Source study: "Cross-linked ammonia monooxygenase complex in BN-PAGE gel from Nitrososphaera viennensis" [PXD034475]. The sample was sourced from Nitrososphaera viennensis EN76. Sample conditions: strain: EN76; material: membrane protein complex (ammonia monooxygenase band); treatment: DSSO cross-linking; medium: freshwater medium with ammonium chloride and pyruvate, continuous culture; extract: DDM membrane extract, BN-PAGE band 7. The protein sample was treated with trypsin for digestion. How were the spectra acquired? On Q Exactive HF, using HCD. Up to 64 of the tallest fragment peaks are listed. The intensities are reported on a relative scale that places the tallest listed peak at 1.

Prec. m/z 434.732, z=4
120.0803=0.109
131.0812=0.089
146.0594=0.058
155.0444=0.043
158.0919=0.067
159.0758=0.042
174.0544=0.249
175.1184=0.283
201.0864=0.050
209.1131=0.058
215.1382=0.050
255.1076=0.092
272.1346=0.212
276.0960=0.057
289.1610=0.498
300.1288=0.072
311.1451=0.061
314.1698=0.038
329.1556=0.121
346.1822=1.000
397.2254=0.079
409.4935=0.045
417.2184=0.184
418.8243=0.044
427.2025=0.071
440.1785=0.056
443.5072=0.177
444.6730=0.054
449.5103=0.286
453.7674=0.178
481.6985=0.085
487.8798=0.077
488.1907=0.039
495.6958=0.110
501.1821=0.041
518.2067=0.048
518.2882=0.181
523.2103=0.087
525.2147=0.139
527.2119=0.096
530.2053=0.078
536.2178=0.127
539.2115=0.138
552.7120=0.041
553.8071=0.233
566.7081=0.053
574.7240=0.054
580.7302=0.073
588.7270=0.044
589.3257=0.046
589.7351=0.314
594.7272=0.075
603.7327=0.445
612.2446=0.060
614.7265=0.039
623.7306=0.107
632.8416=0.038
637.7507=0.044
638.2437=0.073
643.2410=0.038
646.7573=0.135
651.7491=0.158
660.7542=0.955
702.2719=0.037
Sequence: SAIEASAAELAFFRPR
Match probability: 0.99
PTMs: none
Formula: C78H122N22O23
Theoretical neutral mass: 1734.9053 Da
Share of listed intensity explained: 15%
Bonds covered: 8 of 15
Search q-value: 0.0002
Taxon: Nitrososphaera viennensis
Neutral mass: 1734.899 Da
Fragment annotation: y1 (175.12), y6^2 (397.23), y7^2 (453.77), y8^2 (518.29), y9^2 (553.81), y10^2 (589.33), y11^2 (632.84), b2 (159.08), y1-NH3 (158.09), a2 (131.08), imm. F (120.08)